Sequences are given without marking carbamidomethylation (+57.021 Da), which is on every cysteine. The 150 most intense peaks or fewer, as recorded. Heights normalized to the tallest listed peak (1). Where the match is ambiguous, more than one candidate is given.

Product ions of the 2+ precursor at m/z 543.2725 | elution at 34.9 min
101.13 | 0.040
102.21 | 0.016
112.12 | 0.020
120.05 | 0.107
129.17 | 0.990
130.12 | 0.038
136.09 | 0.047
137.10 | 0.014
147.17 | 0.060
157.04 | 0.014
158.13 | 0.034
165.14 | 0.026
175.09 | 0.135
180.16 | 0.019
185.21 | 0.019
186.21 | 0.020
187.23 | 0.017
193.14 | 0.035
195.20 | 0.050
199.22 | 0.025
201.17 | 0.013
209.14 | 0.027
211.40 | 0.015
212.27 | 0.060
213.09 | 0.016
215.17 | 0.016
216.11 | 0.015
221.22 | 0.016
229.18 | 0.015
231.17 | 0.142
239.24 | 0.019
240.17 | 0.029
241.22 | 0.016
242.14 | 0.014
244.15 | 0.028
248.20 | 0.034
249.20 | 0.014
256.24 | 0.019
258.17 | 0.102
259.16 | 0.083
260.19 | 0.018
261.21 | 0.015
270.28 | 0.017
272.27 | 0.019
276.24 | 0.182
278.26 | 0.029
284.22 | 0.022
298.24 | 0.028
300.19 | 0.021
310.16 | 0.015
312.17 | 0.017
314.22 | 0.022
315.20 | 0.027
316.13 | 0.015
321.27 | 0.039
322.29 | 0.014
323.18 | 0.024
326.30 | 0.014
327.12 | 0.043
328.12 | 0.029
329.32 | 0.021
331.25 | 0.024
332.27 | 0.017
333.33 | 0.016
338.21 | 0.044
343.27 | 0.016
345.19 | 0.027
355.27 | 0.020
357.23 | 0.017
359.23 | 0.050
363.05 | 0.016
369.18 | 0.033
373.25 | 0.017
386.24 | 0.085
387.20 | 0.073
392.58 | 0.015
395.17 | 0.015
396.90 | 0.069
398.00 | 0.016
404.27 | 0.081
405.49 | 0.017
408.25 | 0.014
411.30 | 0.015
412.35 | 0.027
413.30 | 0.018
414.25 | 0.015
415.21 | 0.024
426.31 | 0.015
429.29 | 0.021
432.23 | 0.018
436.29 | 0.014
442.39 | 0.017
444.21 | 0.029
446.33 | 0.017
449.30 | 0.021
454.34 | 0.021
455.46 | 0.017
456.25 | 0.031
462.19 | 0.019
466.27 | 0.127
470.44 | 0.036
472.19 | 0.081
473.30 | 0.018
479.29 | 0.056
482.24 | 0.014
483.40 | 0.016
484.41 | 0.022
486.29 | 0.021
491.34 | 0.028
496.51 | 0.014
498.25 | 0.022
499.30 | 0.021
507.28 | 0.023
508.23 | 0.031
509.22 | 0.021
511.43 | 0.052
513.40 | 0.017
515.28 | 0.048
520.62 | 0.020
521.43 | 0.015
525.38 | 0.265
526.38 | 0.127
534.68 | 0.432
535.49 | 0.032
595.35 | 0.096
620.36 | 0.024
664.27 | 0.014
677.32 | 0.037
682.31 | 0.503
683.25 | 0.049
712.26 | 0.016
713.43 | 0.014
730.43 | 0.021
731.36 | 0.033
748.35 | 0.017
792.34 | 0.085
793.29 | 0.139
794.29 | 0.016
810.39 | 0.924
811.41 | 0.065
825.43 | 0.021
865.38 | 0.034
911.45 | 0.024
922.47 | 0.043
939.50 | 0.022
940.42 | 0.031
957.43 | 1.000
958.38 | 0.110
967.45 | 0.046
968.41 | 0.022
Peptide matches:
#1 KFQSEQYR	99%
Modifications: none
Monoisotopic mass: 1084.5302 Da
Mass error: +0.3 ppm
Bonds covered: 7 of 7
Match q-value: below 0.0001
Observed mass: 1084.530 Da
Residues whose order the peaks leave open: none
Peak annotations: 101.13 = a(1); 120.05 = imm. F; 136.09 = imm. Y; 158.13 = y(1)-NH3; 175.09 = y(1); 248.20 = a(2); 258.17 = b(2)-H2O; 276.24 = b(2); 338.21 = y(2); 386.24 = b(3)-H2O; 404.27 = b(3); 466.27 = y(3); 491.34 = b(4); 534.68 = prec-H2O++; 595.35 = y(4); 620.36 = b(5); 682.31 = y(5); 683.25 = y(5) isotope; 730.43 = b(6)-H2O; 731.36 = b(6)-NH3; 792.34 = y(6)-H2O; 793.29 = y(6)-NH3; 794.29 = y(6)-NH3 isotope; 810.39 = y(6); 811.41 = y(6) isotope; 911.45 = b(7); 939.50 = y(7)-H2O; 940.42 = y(7)-NH3; 957.43 = y(7); 958.38 = y(7) isotope

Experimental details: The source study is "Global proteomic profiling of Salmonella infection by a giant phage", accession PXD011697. Organism of origin: Salmonella phage SPN3US. The sample: material: cells; medium: M9CA medium with glucose. enzyme=trypsin. Measurements were performed with Orbitrap Fusion Lumos as the instrument. Expect fragment mass errors of up to 0.5 m/z.